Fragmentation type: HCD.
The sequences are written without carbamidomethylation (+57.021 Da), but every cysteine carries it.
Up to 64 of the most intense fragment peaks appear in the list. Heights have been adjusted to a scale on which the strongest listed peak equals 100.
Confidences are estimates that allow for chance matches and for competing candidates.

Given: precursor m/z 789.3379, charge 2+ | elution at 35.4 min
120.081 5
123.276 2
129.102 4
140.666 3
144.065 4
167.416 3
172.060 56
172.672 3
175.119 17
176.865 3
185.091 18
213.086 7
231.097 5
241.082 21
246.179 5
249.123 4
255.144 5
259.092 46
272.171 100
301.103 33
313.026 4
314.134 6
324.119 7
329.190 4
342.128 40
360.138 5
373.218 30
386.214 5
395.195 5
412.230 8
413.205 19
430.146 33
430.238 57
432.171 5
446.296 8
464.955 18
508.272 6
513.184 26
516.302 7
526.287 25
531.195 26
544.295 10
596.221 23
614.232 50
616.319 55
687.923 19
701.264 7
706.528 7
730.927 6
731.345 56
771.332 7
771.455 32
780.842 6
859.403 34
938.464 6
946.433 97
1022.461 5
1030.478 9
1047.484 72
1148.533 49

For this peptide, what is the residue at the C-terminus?
Arginine (R).

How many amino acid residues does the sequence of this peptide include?
Residues: 13.

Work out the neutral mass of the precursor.
1576.661 Da; that is (m/z − 1.00728) times 2.

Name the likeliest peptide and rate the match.
#1 [Acetyl]-EEETTSQDWGTPR	99%

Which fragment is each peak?
y2 at 272.171 | y8 at 946.433 | y9 at 1047.484 | y4 at 430.238 | y6 at 731.345 | b1 at 172.060 | y5 at 616.319 | b5-H2O at 614.232 | y10 at 1148.533 | int. EE at 259.092 | int. EET-H2O at 342.128 | y7 at 859.403 | b2 at 301.103 | b3 at 430.146 | y3 at 373.218 | b4-H2O at 513.184 | b4 at 531.195 | int. EE-H2O at 241.082 | y1 at 175.119 | y4-H2O at 412.230 | b6-H2O at 701.264 | int. ET-H2O at 213.086 | int. TSQD at 432.171 | int. ET at 231.097 | y2-NH3 at 255.144 | int. EET at 360.138 | a1 at 144.065

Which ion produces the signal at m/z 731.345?
At m/z 731.345 the ion is y6, which denotes the last 6 residues (DWGTPR), charge 1+.

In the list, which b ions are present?
b1, b2, b3 and b4.